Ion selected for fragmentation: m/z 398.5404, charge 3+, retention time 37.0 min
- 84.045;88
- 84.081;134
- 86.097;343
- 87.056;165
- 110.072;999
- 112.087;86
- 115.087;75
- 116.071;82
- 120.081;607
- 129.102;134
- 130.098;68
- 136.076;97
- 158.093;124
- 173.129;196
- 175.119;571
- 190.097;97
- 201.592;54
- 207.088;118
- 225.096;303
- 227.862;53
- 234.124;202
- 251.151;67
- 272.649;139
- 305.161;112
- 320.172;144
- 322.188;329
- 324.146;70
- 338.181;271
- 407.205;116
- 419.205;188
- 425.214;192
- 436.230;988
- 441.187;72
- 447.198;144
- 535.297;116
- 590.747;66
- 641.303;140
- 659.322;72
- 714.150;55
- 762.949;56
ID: SIHSFSVNFR, probability 98%
Elemental formula: C54H80N16O15; Calculated monoisotopic mass: 1192.5989 Da; Precursor mass error: +0.4 ppm; Protein: Bone marrow proteoglycan (Prg2, Q63189); Location: 140-149; Peptide ends: one end was not made by the enzyme; Order taken from the database: S1-H3, F5-S6
Fragment matches: 86.097 imm. L/I, 87.056 imm. N, 110.072 imm. H, 112.087 imm. R-NH3, 120.081 imm. F, 158.093 y1-NH3+, 173.129 a2+, 175.119 y1+, 207.088 internal-HS-H2O, 225.096 internal-HS, 251.151 internal-IH, 305.161 y2-NH3+, 320.172 b3-H2O+, 322.188 y2+, 338.181 b3+, 407.205 b4-H2O+, 419.205 y3-NH3+, 425.214 b4+, 436.230 y3+, 535.297 y4+, 641.303 b6-H2O+

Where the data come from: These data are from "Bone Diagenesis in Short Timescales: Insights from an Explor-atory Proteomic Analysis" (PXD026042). This one is from Rattus rattus. The peptides result from digestion with trypsin. Data were collected on Q Exactive HF.